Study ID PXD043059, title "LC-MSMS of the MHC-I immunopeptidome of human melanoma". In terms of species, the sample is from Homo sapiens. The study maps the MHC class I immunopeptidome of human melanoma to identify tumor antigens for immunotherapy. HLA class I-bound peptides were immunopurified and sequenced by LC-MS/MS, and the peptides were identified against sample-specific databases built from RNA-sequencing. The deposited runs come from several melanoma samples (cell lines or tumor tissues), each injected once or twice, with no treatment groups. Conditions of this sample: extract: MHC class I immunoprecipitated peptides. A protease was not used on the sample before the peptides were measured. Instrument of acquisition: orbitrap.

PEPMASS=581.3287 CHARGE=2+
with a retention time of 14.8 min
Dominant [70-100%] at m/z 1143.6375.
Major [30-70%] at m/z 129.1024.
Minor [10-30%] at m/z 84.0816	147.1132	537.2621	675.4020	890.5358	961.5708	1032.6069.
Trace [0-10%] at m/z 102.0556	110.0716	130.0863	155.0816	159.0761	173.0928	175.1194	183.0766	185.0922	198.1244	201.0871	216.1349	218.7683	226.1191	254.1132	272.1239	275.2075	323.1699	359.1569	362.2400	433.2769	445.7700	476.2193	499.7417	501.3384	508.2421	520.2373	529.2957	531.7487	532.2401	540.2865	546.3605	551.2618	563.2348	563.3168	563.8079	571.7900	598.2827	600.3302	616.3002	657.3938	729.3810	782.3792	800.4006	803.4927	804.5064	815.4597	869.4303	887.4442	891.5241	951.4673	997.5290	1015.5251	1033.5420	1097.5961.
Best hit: EAASKELASKK - 99%
Modified residues: none
Error: +2.4 ppm
Bond coverage: 10 of 10
Species: Homo sapiens
Measured neutral mass: 1160.643 Da
Assigned peaks:
imm K-NH3 84.0816
a1 102.0556
y1-H2O 129.1024
y1-NH3 130.0863
y1 147.1132
int(AS) 159.0761
a2 173.0928
b2-H2O 183.0766
int(SK-H2O) 198.1244
b2 201.0871
int(SK) 216.1349
b3-H2O 254.1132
b3 272.1239
y2 275.2075
b4 359.1569
y3 362.2400
y4 433.2769
y8(2+) 445.7700
y5 546.3605
b6-H2O 598.2827
b6 616.3002
y6-H2O 657.3938
y6 675.4020
b7 729.3810
y7 803.4927
b9-H2O 869.4303
b9 887.4442
y8 890.5358
y9 961.5708
b10-H2O 997.5290
y10 1032.6069